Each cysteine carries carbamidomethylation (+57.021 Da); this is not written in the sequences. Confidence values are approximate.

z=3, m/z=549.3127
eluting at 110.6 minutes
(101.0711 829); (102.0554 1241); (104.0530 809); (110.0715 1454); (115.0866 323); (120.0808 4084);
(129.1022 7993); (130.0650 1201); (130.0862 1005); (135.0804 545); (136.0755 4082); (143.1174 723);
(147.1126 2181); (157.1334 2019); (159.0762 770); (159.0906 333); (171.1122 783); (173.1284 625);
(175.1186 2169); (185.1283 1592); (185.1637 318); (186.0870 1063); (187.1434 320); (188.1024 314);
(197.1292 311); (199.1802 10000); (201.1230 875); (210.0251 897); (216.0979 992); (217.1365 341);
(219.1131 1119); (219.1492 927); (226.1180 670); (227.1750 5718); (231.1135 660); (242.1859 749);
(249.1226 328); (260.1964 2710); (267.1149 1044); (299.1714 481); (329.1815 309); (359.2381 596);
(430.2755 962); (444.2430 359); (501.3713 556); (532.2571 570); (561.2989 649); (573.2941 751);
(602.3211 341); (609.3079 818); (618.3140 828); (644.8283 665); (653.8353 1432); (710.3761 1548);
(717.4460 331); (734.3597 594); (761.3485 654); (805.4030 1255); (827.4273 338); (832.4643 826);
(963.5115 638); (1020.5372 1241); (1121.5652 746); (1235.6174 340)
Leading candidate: ILIANTGMDTDKIKI (99%)
Monoisotopic mass: 1644.9120 Da
Mass error: +2.6 ppm
Bonds covered: 11 of 14
Organism: Homo sapiens
Annotation:
104.0530: immonium M
187.1434: y3^2
199.1802: a2
227.1750: b2
242.1859: y2-18
260.1964: y2
299.1714: int IAN
501.3713: y4
561.2989: y10^2
609.3079: y11-18^2
618.3140: y11^2
644.8283: y12-18^2
653.8353: y12^2
710.3761: y13^2
717.4460: y6
832.4643: y7
963.5115: y8
1020.5372: y9
1121.5652: y10
1235.6174: y11

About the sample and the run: Source organism: Homo sapiens. Fragmented using HCD.